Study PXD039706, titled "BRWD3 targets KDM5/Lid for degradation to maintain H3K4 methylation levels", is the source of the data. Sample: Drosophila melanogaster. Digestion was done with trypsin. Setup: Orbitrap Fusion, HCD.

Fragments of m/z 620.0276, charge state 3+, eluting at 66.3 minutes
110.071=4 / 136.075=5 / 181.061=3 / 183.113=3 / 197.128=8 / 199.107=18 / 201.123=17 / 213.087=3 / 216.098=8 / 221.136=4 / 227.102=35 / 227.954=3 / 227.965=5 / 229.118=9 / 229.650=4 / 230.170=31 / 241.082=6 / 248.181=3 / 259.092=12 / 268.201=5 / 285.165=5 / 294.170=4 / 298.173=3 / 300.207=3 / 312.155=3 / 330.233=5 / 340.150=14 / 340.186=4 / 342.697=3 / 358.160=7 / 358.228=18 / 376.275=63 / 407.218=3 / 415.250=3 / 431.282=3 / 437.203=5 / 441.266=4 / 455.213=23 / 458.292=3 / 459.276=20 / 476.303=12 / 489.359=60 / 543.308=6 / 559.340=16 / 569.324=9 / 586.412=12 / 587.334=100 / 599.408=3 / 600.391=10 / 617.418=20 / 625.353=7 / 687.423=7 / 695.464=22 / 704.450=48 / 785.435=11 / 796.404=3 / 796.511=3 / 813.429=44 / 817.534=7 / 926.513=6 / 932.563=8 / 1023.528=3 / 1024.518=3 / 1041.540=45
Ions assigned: internal IS-H2O (183.113); internal PE-CO (199.107); internal IS (201.123); internal SQ (216.098); internal PE (227.102); internal ID (229.118); tag ion (230.170); a1 (330.233); internal EID-H2O (340.150); internal PEI (340.186); internal EID (358.160); b1 (358.228); y1 (376.275); a2 (431.282); b2-H2O (441.266); internal PEID (455.213); b2 (459.276); y2 (489.359); a3 (559.340); b3-H2O (569.324); b3 (587.334); y3-H2O (599.408); y3-NH3 (600.391); y3 (617.418); y4-NH3 (687.423); y4 (704.450); a5 (785.435); b5-NH3 (796.404); b5 (813.429); y5 (817.534); b6 (926.513); y6 (932.563); b7-H2O (1023.528); b7-NH3 (1024.518); b7 (1041.540)
Assignment: [TMT6plex]-QTQPEIDISQLK[TMT6plex] (0.99)
Modifications: a TMT 6/10/11-plex tag on the N-terminus and a TMT 6/10/11-plex tag on K12
Calculated monoisotopic mass: 1857.0613 Da
Bond coverage: 10 of 11
Source protein: Laminin subunit gamma-1 (LanB2, P15215)
Protein positions: 1302-1313
Species: Drosophila melanogaster
Order not fixed by the main ion series: P4-E5